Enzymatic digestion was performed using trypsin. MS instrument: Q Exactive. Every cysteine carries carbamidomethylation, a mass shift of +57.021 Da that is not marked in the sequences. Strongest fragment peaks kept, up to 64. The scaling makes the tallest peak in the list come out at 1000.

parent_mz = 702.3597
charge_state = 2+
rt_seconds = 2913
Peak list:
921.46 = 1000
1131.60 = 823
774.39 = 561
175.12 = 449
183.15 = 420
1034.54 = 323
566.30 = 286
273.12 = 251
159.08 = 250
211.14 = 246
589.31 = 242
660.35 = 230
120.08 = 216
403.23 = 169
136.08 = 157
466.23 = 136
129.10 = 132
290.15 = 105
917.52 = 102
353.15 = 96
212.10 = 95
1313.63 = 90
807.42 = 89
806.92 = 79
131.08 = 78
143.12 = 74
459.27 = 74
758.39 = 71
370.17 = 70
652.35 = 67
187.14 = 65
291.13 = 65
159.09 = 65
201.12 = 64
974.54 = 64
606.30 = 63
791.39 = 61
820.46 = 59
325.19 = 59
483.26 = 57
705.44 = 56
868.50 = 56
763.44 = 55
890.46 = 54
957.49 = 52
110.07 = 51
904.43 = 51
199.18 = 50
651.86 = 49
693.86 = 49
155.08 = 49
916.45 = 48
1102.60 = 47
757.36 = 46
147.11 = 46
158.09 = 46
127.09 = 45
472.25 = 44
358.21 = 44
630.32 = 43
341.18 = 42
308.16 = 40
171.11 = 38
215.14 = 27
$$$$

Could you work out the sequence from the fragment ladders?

Neutral mass 1402.705 Da (precursor m/z 702.3597, 2+).

In the y series, reading runs from the C-terminus and begins at water plus a proton (19.018):
y1 175.12: +156.10 = R
y2 290.15: +115.03 = D
y3 403.23: +113.08 = L/I
y4 589.31: +186.08 = W
y5 660.35: +71.04 = A
y6 774.39: +114.04 = N
y7 921.46: +147.07 = F
y8 1034.54: +113.08 = L/I
y9 1131.60: +97.06 = P
Step from the final y ion to the whole peptide (MH+): 272.11 = an open gap

The b ladder begins at 1.007 (a proton) and is read from the N-terminus:
b2 159.08: +158.07 = a gap that fits A + S, or G + T (order open)
b3 273.12: +114.04 = N
b4 370.17: +97.05 = P
b5 483.26: +113.09 = L/I
b6 630.32: +147.06 = F

The steps fix <gap 158.07>NPLFNAWLDR, where a mass stands for residues that they leave open. Any L could be I.

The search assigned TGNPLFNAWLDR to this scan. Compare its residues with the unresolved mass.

158.07 Da is TG, whose residues add up to 158.069.
Its calculated mass is 1402.699 Da, and the precursor gives 1402.705.

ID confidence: 0.99
Fragment assignments: 921.46 [y7], 1131.60 [y9], 774.39 [y6], 175.12 [y1], 183.15 [internal-PL-CO], 1034.54 [y8], 566.30 [y9(2+)], 273.12 [b3], 159.08 [b2], 211.14 [internal-PL], 589.31 [y4], 660.35 [y5], 120.08 [Imm-F], 403.23 [y3], 466.23 [b5-NH3], 290.15 [y2], 353.15 [b4-NH3], 212.10 [internal-NP], 131.08 [a2], 370.17 [b4], 159.09 [Imm-W], 325.19 [internal-NPL], 483.26 [b5], 904.43 [y7-NH3], 757.36 [y6-NH3], 158.09 [y1-NH3], 472.25 [internal-NPLF], 358.21 [internal-PLF], 630.32 [b6]